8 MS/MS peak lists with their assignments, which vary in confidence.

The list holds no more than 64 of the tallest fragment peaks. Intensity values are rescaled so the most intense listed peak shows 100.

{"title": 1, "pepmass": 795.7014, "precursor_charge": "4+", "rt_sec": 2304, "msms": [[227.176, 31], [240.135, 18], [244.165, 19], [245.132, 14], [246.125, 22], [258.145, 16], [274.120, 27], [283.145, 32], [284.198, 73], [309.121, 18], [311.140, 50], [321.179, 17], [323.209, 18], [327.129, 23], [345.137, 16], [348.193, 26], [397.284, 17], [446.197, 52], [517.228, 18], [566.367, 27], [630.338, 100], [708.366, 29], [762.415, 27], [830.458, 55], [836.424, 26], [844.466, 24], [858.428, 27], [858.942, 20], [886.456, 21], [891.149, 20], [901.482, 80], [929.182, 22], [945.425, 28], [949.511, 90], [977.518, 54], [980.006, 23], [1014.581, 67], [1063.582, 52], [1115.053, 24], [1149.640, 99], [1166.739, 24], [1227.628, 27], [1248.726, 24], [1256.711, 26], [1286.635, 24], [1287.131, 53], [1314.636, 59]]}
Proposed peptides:
  VALLLLEKEVLDKNDMVELLGPRPFAEK | 0.90
Neutral mass: 3178.776 Da
Peak identities: y7 (844.466); y8 (901.482); y9 (1014.581); y11 (1256.711); y15++ (858.428); y17++ (980.006); b3 (284.198); b4 (397.284); y2-H2O (258.145)

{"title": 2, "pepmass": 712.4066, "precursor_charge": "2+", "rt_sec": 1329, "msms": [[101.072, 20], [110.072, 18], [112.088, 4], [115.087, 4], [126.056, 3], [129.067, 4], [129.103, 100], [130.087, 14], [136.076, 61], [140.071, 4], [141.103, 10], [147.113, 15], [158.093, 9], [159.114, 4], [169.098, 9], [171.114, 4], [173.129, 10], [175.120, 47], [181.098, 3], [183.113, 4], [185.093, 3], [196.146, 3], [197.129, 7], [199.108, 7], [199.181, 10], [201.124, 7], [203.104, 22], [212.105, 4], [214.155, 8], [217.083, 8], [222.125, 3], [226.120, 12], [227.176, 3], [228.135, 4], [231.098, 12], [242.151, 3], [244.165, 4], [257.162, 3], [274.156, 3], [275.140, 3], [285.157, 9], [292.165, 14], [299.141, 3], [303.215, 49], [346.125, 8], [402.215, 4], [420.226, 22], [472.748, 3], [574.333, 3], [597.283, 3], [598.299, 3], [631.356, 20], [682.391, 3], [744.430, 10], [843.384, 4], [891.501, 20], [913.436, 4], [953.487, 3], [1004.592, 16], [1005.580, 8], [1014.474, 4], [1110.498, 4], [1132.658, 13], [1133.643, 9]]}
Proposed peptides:
  YKQIFLGGVDKR | 0.99
Neutral mass: 1422.799 Da
Peak identities: y1 (175.120); y2 (303.215); y5 (574.333); y6 (631.356); y8 (891.501); y9 (1004.592); y10 (1132.658); b2 (292.165); b3 (420.226); y1-NH3 (158.093); b2-H2O (274.156); b2-NH3 (275.140); b3-H2O (402.215); internal LG (171.114); internal QI-CO (214.155); internal LGG (228.135); internal QI (242.151); internal KQ (257.162); imm. Q (101.072); imm. R-NH3 (112.088); imm. Y (136.076)

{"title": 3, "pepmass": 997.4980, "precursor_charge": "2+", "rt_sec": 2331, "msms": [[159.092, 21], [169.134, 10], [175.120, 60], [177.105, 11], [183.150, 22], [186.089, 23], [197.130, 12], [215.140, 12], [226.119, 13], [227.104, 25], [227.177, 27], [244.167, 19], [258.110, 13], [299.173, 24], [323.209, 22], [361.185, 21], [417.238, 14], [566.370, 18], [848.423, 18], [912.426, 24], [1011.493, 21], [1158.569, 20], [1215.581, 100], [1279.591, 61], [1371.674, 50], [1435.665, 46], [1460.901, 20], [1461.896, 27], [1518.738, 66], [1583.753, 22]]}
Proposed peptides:
  IIGQFGVGFYSAFM[Oxidation]VADR | 0.90
Neutral mass: 1992.981 Da
Peak identities: y1 (175.120); y3 (361.185); y8 (912.426); y11 (1279.591); y13 (1435.665); b2 (227.177); y9-CH4SO (1011.493); y10-CH4SO (1158.569); y11-CH4SO (1215.581); y13-CH4SO (1371.674); y14-CH4SO (1518.738); internal IGQ (299.173)

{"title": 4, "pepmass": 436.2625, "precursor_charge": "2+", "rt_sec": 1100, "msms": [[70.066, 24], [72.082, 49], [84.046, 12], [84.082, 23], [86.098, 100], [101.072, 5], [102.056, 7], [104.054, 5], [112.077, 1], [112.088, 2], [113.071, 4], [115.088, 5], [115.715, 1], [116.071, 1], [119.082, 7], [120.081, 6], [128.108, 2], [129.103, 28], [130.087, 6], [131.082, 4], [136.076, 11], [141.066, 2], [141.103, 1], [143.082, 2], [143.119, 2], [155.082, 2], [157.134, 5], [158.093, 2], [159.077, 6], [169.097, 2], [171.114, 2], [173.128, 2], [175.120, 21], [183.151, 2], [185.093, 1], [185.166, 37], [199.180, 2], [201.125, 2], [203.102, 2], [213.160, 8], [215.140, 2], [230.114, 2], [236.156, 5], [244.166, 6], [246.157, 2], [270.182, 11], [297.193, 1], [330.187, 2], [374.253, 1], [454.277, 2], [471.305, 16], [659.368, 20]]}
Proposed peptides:
  LVGMPAKR | 0.98
Neutral mass: 870.510 Da
Peak identities: y1 (175.120); y3 (374.253); y4 (471.305); y4++ (236.156); y6 (659.368); y6++ (330.187); b2 (213.160); b3 (270.182); y1-NH3 (158.093); y4-NH3 (454.277); a2 (185.166); internal PA-CO (141.103); internal PA (169.097); internal PAK (297.193); imm. P (70.066); imm. V (72.082); imm. K-NH3 (84.082); imm. L/I (86.098); imm. M (104.054); imm. R-NH3 (112.088)

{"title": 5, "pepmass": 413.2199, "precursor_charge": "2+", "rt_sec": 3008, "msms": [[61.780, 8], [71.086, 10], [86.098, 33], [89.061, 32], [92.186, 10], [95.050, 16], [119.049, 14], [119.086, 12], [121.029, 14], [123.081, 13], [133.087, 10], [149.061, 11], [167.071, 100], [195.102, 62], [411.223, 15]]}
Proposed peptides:
  ELATTYK | 0.60
Neutral mass: 824.425 Da
Peak identities: y3 (411.223); imm. L/I (86.098)

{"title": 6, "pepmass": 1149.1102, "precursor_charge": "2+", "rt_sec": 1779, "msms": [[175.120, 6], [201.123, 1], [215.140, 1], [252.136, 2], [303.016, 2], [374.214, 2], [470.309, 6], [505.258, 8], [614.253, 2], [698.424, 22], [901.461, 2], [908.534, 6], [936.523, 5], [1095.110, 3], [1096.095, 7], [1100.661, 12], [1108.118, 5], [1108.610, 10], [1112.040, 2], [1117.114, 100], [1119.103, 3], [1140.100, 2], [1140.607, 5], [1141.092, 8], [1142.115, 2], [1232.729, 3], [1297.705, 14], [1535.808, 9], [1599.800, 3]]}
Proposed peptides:
  VTLRLDTHPAM[Oxidation]VTVLEMGAAR | 0.85
  VTLRLDTHPAMVTVLEM[Oxidation]GAAR | 0.05
Neutral mass: 2296.206 Da
Peak identities for the first candidate: y1 (175.120); y4 (374.214); y5 (505.258); y15 (1599.800); b2 (201.123); b4 (470.309); b6 (698.424); b8 (936.523); y15-CH4SO (1535.808); a8 (908.534); p-CH4SO++ (1117.114); p-H2O++ (1140.100); p-NH3++ (1140.607)

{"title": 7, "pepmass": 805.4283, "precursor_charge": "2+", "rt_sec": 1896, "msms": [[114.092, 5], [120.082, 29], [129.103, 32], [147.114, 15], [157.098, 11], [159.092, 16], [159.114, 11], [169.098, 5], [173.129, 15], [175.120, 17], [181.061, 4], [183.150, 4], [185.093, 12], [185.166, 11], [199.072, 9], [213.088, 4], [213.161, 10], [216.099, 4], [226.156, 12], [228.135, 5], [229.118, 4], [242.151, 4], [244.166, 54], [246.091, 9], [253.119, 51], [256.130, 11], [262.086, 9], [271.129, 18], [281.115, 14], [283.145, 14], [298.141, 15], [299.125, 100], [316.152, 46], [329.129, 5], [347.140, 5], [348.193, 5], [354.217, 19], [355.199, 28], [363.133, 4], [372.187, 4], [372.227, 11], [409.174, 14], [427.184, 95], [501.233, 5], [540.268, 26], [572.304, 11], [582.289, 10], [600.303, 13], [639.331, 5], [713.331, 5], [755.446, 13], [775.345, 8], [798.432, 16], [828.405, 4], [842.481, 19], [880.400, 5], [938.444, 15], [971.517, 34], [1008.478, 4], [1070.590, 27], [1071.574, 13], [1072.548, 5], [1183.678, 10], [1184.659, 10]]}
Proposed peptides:
  [Gln->pyro-Glu]-QISDILYKLEYNK | 0.90
Neutral mass: 1608.842 Da
Peak identities: y1 (147.114); y8 (1070.590); y9 (1183.678); b4 (427.184); b5 (540.268); y1-H2O (129.103); b4-H2O (409.174)

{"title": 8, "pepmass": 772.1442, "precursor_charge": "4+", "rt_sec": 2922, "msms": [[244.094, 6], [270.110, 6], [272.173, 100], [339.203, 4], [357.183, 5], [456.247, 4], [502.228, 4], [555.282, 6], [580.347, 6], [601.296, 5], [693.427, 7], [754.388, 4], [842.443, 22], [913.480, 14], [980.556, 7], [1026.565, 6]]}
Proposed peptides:
  ASEPGLAQLLVDQIYENAM[Oxidation]IAAGLVDDPR | 0.90
Neutral mass: 3084.548 Da
Peak identities: y2 (272.173); y4 (502.228); y5 (601.296); y8 (842.443); y9 (913.480); y10 (1026.565); b6 (555.282); b8 (754.388); b10 (980.556); b3-H2O (270.110); internal DQ (244.094); internal PGLA (339.203); internal LVDQ (456.247); internal PGLAQL (580.347)

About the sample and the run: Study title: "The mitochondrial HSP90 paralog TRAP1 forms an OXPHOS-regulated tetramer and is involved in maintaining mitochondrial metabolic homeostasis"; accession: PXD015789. The sample comes from Homo sapiens. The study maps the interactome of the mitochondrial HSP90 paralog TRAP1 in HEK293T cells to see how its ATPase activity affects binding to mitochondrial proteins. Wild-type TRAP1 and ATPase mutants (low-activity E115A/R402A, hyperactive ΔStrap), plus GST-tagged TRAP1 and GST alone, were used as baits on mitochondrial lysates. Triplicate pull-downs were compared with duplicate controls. Digest: trypsin. Spectra were recorded on Q Exactive using HCD fragmentation.